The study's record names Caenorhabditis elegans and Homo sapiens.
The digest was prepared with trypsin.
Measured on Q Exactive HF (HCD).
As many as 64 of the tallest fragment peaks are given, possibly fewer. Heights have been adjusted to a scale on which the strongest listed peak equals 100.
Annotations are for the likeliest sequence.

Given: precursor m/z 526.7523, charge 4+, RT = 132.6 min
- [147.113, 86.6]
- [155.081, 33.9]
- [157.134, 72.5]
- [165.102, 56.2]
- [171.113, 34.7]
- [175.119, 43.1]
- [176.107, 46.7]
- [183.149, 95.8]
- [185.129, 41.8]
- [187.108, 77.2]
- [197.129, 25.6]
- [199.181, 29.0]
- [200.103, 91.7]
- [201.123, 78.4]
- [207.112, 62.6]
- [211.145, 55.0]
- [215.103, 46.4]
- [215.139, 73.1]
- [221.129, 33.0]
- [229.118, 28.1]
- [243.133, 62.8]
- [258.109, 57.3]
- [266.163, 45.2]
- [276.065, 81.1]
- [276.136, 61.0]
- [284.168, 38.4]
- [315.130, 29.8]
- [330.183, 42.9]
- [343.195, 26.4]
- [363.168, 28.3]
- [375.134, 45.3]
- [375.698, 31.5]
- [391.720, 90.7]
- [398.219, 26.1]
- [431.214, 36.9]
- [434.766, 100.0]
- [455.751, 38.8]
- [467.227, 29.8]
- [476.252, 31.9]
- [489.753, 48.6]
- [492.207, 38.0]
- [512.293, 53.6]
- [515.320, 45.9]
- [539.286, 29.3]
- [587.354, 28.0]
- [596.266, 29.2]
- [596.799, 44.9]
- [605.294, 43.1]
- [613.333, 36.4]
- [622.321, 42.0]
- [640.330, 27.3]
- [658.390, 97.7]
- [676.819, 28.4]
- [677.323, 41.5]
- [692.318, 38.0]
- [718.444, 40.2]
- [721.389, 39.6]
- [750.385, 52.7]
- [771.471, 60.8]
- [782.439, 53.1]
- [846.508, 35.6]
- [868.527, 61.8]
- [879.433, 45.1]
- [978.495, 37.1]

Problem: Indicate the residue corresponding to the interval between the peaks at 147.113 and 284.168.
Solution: The gap comes to 137.055. The residue that fits is histidine (H), residue mass 137.059.

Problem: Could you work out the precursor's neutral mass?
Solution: Subtract 1.00728 from the m/z and multiply the result by 4: 2102.980 Da.

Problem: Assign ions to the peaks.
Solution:
* 147.11 = y1 +K
* 284.17 = y2 +H
* 613.33 = y5 +TEV
* 750.39 = y6 +H
* 375.70 = y6++
* 879.43 = y7 +E
* 978.50 = y8 +V
* 489.75 = y8++
* 539.29 = y9++ +V
* 596.80 = y10++ +D
* 676.82 = y11++ +C(+57.02)
* 201.12 = b2 +IS
* 476.25 = b4 +FQ
* 605.29 = b5 +E
* 266.16 = y2-H2O
* 431.21 = y7-H2O++
* 330.18 = b3-H2O
* 363.17 = int. SFQ
* 375.13 = int. C(+57.02)DV
* 467.23 = int. VEHT
* 492.21 = int. SFQE
* 677.32 = y11++ iso1

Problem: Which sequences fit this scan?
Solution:
1. ISFQEFC(+57.02)DVVEHTEVHK - 0.99

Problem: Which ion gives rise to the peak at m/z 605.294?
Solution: The signal at m/z 605.294 is annotated b5: the first 5 residues (ISFQE), charge 1+.

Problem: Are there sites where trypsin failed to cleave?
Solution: There are none.

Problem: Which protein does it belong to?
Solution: Protein phosphatase 2B regulatory subunit cnb-1 (cnb-1, G5EDN6, Caenorhabditis elegans), residues 148 to 164.

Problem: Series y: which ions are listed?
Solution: y1, y2, y5, y6, y7, y8, y9, y10 and y11.